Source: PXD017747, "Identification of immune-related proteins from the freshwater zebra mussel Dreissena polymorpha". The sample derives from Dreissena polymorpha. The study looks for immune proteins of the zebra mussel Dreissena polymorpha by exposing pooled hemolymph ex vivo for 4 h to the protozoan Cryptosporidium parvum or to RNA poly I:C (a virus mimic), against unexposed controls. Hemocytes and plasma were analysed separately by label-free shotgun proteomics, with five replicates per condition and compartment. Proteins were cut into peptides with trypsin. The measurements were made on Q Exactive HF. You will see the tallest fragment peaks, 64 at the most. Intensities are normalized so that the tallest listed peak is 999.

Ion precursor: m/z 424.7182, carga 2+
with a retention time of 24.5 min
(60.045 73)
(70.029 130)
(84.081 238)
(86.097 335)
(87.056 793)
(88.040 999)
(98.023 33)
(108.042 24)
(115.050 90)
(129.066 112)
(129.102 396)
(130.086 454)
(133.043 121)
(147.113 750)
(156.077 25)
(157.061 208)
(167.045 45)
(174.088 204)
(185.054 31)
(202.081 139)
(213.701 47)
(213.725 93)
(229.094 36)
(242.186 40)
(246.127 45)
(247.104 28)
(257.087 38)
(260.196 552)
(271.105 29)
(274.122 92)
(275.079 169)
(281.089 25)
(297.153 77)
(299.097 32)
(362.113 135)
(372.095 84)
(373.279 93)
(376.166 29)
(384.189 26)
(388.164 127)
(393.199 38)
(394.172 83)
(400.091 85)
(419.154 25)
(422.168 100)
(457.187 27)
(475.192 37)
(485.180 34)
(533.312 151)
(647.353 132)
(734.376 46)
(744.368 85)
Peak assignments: 147.113 = y1+, 260.196 = y2+, 373.279 = y3+, 533.312 = y4+, 647.353 = y5+, 734.376 = y6+, 202.081 = b2+, 129.102 = y1-H2O+, 130.086 = y1-NH3+, 242.186 = y2-H2O+, 185.054 = b2-NH3+, 299.097 = b3-NH3+, 87.056 = a1+, 174.088 = a2+, 246.127 = int. C(+57.02)I-CO, 274.122 = int. C(+57.02)I, 275.079 = int. NC(+57.02), 362.113 = int. SNC(+57.02), 388.164 = int. NC(+57.02)I, 475.192 = int. SNC(+57.02)I, 60.045 = immonium S, 84.081 = immonium K-NH3, 86.097 = immonium L/I, 133.043 = immonium C(cam)
Candidates: {"NSNC(+57.02)ILK": 0.99}
Monoisotopic mass: 847.4222 Da; Error: -0.4 ppm; Explained intensity: 66%; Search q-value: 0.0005; Taxon: Dreissena polymorpha; Neutral mass: 847.422 Da; Order taken from the database: none